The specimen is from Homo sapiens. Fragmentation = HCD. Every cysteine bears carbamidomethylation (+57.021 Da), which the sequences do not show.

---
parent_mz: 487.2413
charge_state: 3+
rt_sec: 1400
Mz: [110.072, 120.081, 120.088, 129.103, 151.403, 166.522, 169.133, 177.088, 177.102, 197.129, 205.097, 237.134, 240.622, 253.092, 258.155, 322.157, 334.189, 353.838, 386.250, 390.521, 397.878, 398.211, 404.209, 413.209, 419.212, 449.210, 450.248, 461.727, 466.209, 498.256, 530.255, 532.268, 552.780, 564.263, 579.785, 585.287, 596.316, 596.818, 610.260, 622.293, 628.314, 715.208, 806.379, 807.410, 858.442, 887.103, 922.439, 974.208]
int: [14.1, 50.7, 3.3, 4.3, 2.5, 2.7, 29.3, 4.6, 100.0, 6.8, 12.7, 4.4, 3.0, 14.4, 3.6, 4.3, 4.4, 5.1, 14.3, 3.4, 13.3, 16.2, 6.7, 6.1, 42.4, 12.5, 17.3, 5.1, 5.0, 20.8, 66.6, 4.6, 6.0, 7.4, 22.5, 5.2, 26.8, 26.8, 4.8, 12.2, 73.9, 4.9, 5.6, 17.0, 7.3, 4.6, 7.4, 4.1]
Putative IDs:
#1 GFPVHDGKGDM[Oxidation]RK	99%
Modifications: oxidation on M11 | Elemental formula: C62H98N20O19S | Calculated mass: 1458.7038 Da | Precursor error: -1.2 ppm | Intensity explained: 84% | Species: Homo sapiens
Peak annotations: immonium H at 110.072; immonium F at 120.081; y1-H2O at 129.103; int PV-CO at 169.133; a2 at 177.102; int PV at 197.129; b2 at 205.097; int VH at 237.134; int HD at 253.092; int PVH at 334.189; y3-CH4SO at 386.250; y7^2+ at 404.209; y11^3+ at 419.212; int PVHD at 449.210; y3 at 450.248; y8^2+ at 461.727; y9-CH4SO^2+ at 498.256; y9^2+ at 530.255; y10^2+ at 579.785; y11-CH4SO^2+ at 596.316; y11-CH4SO^2+ 13C at 596.818; y5 at 622.293; y11^2+ at 628.314; y7 at 807.410; y8-CH4SO at 858.442; y8 at 922.439